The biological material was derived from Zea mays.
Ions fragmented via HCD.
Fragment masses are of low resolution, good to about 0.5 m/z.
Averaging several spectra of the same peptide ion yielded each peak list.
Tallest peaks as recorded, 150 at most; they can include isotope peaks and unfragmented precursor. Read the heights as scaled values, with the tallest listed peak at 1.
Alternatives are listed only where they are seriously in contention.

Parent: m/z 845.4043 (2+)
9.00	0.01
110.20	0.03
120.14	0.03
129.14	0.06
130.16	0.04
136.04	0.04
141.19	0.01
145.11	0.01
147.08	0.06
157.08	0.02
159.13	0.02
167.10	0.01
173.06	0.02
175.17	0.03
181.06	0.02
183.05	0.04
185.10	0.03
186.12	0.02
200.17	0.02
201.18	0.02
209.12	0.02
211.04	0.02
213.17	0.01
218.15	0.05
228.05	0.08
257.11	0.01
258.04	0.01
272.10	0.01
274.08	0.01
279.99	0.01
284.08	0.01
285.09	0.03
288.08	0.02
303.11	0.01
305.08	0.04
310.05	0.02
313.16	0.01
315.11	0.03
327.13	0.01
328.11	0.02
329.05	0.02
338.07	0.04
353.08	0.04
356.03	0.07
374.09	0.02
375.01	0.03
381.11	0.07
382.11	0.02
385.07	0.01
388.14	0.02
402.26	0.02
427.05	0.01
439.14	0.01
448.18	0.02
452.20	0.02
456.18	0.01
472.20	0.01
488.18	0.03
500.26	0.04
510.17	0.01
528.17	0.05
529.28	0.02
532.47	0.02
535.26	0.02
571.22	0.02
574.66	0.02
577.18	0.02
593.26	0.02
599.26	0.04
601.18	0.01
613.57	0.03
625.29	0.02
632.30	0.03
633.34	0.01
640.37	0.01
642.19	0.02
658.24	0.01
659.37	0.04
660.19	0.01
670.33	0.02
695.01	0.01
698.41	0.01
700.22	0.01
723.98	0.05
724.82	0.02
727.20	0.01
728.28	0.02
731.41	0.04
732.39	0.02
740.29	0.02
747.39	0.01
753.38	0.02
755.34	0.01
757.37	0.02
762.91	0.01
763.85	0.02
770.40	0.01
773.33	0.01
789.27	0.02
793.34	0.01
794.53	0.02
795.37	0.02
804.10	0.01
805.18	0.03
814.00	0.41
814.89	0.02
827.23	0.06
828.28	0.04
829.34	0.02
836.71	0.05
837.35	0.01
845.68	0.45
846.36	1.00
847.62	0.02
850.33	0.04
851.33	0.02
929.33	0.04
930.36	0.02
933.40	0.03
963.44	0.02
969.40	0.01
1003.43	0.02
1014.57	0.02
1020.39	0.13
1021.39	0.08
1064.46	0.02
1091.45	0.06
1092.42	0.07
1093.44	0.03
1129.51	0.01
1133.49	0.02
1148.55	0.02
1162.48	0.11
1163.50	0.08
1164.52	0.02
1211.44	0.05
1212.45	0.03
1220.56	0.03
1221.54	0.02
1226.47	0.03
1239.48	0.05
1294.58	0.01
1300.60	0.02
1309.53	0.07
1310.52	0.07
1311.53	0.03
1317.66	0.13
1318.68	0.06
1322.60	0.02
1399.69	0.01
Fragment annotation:
1020.39  y9
1162.48  y11
1021.39  y9 M+1
1163.50  y11 M+1
1310.52  y12 M+1
1309.53  y12
381.11  b4
1091.45  y10
723.98  y13²⁺
528.17  b5
850.33  y7
500.26  a5
599.26  b6
353.08  a4
175.17  y1
670.33  b7
851.33  y7 M+1
382.11  b4 M+1
173.06  b2
448.18  y3
157.08  y1-H2O
577.18  y4
642.19  a7
288.08  y2
963.44  y8
571.22  a6
529.28  b5 M+1
793.34  y6
727.20  b8
510.17  b5-H2O
145.11  a2
Candidates, best first:
1. TAAHFAAGLGSEEC(cam)LR | 99%
Molecular formula: C71H112N22O24S
Theoretical neutral mass: 1688.7941 Da
Matched intensity: 21%
Bonds covered: 13 of 15
Stretches of unproven order: T1-A2, S11-E12